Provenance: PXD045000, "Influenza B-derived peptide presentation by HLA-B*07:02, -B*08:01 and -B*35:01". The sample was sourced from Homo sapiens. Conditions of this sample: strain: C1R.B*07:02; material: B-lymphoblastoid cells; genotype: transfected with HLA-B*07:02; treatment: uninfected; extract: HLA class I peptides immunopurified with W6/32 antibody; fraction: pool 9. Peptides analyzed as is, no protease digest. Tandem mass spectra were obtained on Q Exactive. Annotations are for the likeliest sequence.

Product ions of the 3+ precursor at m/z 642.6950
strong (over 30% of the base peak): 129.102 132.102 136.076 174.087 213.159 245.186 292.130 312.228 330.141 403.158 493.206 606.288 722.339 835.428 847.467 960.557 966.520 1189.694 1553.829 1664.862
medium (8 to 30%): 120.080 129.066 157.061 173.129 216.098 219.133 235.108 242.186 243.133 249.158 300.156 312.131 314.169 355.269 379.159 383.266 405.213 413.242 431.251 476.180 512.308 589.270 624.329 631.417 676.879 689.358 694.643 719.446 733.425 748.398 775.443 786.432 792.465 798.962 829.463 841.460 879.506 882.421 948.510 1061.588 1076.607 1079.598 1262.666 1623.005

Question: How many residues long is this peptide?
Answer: A total of 16 residues.

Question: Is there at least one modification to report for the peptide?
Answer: Modifications to report: none.

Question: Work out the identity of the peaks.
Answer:
| m/z | ion |
|---|---|
| 132.102 | y1 +L |
| 245.186 | y2 +I |
| 792.465 | y6 |
| 879.506 | y7 +S |
| 966.520 | y8 +S |
| 1079.598 | y9 +L |
| 798.962 | y13²⁺ |
| 330.141 | b3 +NSQ |
| 493.206 | b4 +Y |
| 606.288 | b5 +L |
| 847.467 | b7 +KL |
| 960.557 | b8 +L |
| 1262.666 | b11 +SSQ |
| 1553.829 | b13 +KY |
| 841.460 | b14²⁺ +Q |
| 775.443 | y6-NH3 |
| 431.251 | y7-H2O²⁺ |
| 948.510 | y8-H2O |
| 1061.588 | y9-H2O |
| 312.131 | b3-H2O |
| 476.180 | b4-NH3 |
| 589.270 | b5-NH3 |
| 829.463 | b7-H2O |
| 1664.862 | b14-NH3 |
| 174.087 | a2 |
| 216.098 | internal-SQ |
| 242.186 | internal-LK |
| 292.130 | internal-QY |
| 355.269 | internal-LKL |
| 379.159 | internal-SQY |
| 405.213 | internal-QYL |
| 136.076 | Y immonium |

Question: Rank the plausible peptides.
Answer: NSQYLKLLSSQKYQIL (99%)

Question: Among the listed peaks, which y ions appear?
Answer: y1, y2, y6, y7, y8, y9 and y13.